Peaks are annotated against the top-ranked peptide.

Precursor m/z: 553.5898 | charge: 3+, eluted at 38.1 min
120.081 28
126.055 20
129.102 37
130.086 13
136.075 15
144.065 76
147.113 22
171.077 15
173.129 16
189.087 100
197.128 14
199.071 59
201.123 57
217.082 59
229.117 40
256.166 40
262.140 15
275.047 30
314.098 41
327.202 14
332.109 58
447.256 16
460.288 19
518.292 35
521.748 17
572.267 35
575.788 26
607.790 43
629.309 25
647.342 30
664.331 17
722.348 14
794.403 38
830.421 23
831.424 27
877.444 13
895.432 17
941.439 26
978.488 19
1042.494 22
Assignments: 147.113 y1 +K; 262.140 y2 +D; 447.256 y4 +GK; 518.292 y5 +A; 647.342 y6 +E; 794.403 y7 +F; 941.439 y8 +M(+15.99); 1042.494 y9 +T; 521.748 y9++; 572.267 y10++ +T; 607.790 y11++ +A; 664.331 y12++ +L; 217.082 b2 +DT; 332.109 b3 +D; 129.102 y1-H2O; 130.086 y1-NH3; 877.444 y8-CH4SO; 978.488 y9-CH4SO; 575.788 y11-CH4SO++; 199.071 b2-H2O; 314.098 b3-H2O; 189.087 a2; 201.123 int DL-CO; 229.117 int DL; 120.081 F immonium
Best hit: DTDLATTM(+15.99)FEAGKDK
Posterior probability: 99%
Molecular formula: C69H111N17O28S | Mass error: -1.8 ppm | Share of listed intensity explained: 70% | Protein match: PDZ domain-containing protein GIPC2 (GIPC2, Q1JQD4) | Residues: 262-276 | Taxon: Bos taurus | Residues whose order the peaks leave open: D1-T2, G12-K13

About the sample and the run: The sample derives from Bos taurus. Recorded for this sample: strain: German Holstein; material: kidney cortex and medulla; medium: total mixed ration, 15% crude protein. The enzyme used for digestion was trypsin. Instrument used: Q Exactive HF.